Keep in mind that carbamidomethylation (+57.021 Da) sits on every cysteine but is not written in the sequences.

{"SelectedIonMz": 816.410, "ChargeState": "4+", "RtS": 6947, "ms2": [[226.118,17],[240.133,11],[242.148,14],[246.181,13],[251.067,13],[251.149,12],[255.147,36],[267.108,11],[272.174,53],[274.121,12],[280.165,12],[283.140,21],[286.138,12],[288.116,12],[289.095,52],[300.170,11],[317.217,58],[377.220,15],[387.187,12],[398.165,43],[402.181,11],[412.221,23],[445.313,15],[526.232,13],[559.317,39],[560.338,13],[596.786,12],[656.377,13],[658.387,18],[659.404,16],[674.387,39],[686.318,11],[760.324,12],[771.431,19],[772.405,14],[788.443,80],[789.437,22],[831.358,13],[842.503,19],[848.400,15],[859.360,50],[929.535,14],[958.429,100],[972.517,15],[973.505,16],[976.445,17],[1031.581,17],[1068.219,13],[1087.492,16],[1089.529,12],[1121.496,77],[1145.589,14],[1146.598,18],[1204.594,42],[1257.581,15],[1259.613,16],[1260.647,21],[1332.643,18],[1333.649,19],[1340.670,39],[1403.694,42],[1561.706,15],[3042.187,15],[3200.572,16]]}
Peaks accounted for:
788.443 → b7
317.217 → y3
1403.694 → y13
1340.670 → b13-18
674.387 → b6
412.221 → internal PTVN
1333.649 → y12 isotope
1332.643 → y12
1146.598 → y10
1031.581 → y9
1259.613 → b12
659.404 → y6
377.220 → b3
972.517 → b9
445.313 → y4
560.338 → y5
246.181 → y2
656.377 → b6-18
387.187 → internal TGEV
288.116 → internal TGE
286.138 → internal PST
402.181 → internal ICQ
Ranking:
  KTFPTVNPSTGEVICQVAEGDKEDVDKAVK with an M+1 precursor: leaning, 65%
  KTFPTVNPSTGEVICQ[+0.9840]VAEGDKEDVDKAVK: doubtful, 25%

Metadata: The sample derives from Homo sapiens. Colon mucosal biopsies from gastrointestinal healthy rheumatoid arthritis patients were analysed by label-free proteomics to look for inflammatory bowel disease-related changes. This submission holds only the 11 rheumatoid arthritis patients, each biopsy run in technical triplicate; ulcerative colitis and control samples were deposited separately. Sample conditions: material: colon mucosa biopsy; clinical group: rheumatoid arthritis, gastrointestinal healthy; method: label-free LC-MS/MS, Q Exactive Plus, positive DDA. Digestion was done with trypsin. Precursor fragmentation: HCD.